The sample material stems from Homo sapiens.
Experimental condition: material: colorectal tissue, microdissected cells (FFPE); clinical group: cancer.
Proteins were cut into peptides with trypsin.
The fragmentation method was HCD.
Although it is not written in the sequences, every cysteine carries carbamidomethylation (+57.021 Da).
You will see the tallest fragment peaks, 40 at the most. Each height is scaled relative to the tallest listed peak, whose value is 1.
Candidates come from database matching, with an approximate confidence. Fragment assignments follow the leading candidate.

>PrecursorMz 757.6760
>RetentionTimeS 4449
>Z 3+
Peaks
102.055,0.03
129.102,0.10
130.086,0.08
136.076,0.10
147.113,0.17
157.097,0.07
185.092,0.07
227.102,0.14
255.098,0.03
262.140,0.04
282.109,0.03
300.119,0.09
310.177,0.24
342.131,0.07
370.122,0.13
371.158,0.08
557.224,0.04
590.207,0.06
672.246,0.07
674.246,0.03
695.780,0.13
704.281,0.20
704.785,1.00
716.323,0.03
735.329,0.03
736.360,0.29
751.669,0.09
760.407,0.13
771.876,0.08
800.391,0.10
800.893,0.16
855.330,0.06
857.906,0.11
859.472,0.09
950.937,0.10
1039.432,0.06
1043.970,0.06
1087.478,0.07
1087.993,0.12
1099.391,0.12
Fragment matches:
147.113,y1
760.407,y9
859.472,y10
736.360,y16++
771.876,y17++
800.391,y18++
857.906,y19++
950.937,y21++
1043.970,y23++
1087.478,y24++
185.092,b2
300.119,b3
371.158,b4
557.224,b6
672.246,b7
129.102,y1-H2O
130.086,y1-NH3
282.109,b3-H2O
157.097,a2
751.669,prec-H2O+++
342.131,int(PED)
102.055,Imm-E
800.893,y18++ 13C
ID: PSDAGEDGAPEDAAEVGARAGSGGK
Estimated confidence: very likely
Formula: C90H143N29O40
Monoisotopic mass: 2270.0047 Da
Matched intensity: 47%
Species: Homo sapiens
Residues whose order the peaks leave open: G5-E6, P10-E15, G17-G24